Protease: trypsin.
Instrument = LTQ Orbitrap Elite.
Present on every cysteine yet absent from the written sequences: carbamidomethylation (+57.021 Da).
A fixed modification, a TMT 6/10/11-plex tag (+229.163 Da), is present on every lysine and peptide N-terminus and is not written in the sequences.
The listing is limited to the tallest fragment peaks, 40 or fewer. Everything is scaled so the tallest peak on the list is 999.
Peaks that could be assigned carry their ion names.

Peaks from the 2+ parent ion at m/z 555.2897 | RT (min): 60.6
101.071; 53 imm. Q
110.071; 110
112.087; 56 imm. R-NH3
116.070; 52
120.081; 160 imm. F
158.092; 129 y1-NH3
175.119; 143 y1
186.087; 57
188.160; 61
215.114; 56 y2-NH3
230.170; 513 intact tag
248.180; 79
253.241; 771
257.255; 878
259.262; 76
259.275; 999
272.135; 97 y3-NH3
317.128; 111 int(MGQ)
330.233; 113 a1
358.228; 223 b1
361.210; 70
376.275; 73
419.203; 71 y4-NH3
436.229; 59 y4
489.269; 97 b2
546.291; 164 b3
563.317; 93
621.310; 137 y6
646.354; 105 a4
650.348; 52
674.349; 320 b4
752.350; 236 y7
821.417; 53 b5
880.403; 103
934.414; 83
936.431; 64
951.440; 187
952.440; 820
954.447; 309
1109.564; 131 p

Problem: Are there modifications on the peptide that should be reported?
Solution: No modification to report.

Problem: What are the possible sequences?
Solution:
- QMGQFGGR, probability 0.99

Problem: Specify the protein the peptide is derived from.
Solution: Nucleolin (MGAL_10B010794, A0A8B6CDF0), residues 317 to 324.